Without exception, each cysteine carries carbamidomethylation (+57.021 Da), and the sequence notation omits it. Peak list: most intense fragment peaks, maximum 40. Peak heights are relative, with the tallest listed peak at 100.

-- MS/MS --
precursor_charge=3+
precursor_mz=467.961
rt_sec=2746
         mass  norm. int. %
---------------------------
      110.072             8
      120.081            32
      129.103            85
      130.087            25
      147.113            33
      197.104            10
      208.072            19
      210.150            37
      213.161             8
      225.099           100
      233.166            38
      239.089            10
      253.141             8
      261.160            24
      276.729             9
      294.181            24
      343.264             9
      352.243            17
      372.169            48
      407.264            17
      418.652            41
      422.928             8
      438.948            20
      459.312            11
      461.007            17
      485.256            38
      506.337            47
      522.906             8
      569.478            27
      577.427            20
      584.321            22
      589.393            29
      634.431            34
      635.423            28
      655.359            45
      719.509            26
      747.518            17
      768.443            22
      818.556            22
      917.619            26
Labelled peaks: y1 (147.113), y2 (294.181), y3 (407.264), y4 (506.337), y5 (634.431), y6 (747.518), y7 (818.556), y8 (917.619), y8(2+) (459.312), y10(2+) (589.393), y11(3+) (438.948), b2 (225.099), b3 (372.169), b4 (485.256), b5 (584.321), b6 (655.359), b7 (768.443), y1-H2O (129.103), y1-NH3 (130.087), a2 (197.104), IV internal (213.161), FI-CO internal (233.166), FI internal (261.160), immonium H (110.072), immonium F (120.081)
Top candidate: SHFIVALKVLFK (confidence 0.99)
Mods: none; Elemental formula: C70H112N16O14; Matched intensity: 73%; Observed mass: 1400.861 Da

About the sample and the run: The sample was obtained from Homo sapiens. The protease here was trypsin. The data were collected using HCD fragmentation.